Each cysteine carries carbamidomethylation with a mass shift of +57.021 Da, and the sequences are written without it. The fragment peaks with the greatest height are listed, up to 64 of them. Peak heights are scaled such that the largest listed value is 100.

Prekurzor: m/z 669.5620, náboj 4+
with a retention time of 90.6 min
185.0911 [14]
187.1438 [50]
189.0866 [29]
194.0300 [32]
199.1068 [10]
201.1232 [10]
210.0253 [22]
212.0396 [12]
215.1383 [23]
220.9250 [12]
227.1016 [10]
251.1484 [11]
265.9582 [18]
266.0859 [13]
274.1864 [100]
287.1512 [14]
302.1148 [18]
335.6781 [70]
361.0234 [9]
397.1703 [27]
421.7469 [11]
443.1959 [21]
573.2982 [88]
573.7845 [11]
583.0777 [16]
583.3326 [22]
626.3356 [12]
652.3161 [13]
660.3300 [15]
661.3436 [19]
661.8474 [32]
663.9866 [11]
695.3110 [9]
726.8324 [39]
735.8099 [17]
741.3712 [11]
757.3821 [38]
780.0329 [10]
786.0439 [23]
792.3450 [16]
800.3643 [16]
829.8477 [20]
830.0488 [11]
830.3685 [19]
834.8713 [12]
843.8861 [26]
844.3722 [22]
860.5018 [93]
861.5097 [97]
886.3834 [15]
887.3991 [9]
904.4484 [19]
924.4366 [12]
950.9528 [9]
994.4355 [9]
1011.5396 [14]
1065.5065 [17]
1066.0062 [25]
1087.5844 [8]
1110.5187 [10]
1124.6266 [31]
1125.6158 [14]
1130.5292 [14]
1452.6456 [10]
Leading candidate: STMPETETHERETELFSPPSDVR, probability 90%
Elemental formula: C112H175N31O43S
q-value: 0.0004
Organism: Homo sapiens
Measured neutral mass: 2674.219 Da
Termini: one end was not made by the enzyme
Residues the ladder does not order: S1-T2, P4-E5, T6-T13, P19-D21, V22-R23
Assigned peaks:
ion	m/z
b2	189.0866
y2	274.1864
y5^2+	287.1512
b3-H2O	302.1148
y6^2+	335.6781
internal PPSD	397.1703
y5	573.2982
y10^2+	573.7845
y7	757.3821
y20^3+	786.0439
b14^2+	829.8477
b15^2+	886.3834
y8	904.4484
b17-H2O^2+	994.4355
y18^2+	1065.5065
y18^2+ isotope	1066.0062

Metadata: The study covers Homo sapiens and Mus musculus. The peptides result from digestion with trypsin. Spectrometer: Q Exactive.